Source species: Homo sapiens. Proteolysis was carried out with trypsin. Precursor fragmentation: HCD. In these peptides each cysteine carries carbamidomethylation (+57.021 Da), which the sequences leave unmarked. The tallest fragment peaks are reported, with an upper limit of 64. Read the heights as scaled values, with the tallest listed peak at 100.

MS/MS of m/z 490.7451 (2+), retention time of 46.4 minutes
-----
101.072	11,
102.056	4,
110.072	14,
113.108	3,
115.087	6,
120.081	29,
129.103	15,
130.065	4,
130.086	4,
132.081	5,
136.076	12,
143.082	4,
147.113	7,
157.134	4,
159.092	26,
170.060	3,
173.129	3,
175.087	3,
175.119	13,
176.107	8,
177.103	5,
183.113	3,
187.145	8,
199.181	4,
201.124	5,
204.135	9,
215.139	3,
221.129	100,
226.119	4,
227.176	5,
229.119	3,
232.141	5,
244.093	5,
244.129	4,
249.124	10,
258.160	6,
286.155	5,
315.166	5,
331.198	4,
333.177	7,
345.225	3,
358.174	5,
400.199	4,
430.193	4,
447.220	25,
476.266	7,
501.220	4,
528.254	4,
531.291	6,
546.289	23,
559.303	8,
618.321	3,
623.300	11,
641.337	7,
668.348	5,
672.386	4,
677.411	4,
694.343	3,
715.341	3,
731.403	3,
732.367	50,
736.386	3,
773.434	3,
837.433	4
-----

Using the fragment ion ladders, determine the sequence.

The precursor ion at m/z 490.7451 carries charge 2+, so its neutral mass is 979.476 Da.

Stepping through the y ions from the C-terminus, beginning from water plus a proton (19.018):
y1 147.113: +128.095 = K
y2 204.135: +57.022 = G
y3 333.177: +129.042 = E
y4 447.220: +114.043 = N
y5 546.289: +99.069 = V
y6 732.367: +186.078 = W
Step from the last y ion to MH+: 248.12 = possibly F + T (order not shown)

These steps get as far as [248.12 Da]WVNEGK, leaving the gaps open.

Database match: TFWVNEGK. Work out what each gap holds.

- TF: calculated 248.116, observed 248.12
The peptide's calculated mass is 979.476 Da.

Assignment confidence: secure, 99%
Ions assigned: [(221.129, "a2+"), (732.367, "y6+"), (120.081, "imm F"), (159.092, "imm W"), (447.220, "y4+"), (546.289, "y5+"), (129.103, "y1-H2O+"), (249.124, "b2+"), (204.135, "y2+"), (333.177, "y3+"), (147.113, "y1+"), (258.160, "int WV-CO"), (286.155, "int WV"), (315.166, "y3-H2O+"), (358.174, "y6-NH3++"), (244.093, "int NE"), (430.193, "y4-NH3+"), (130.086, "y1-NH3+"), (400.199, "int WVN"), (102.056, "imm E"), (715.341, "y6-NH3+")]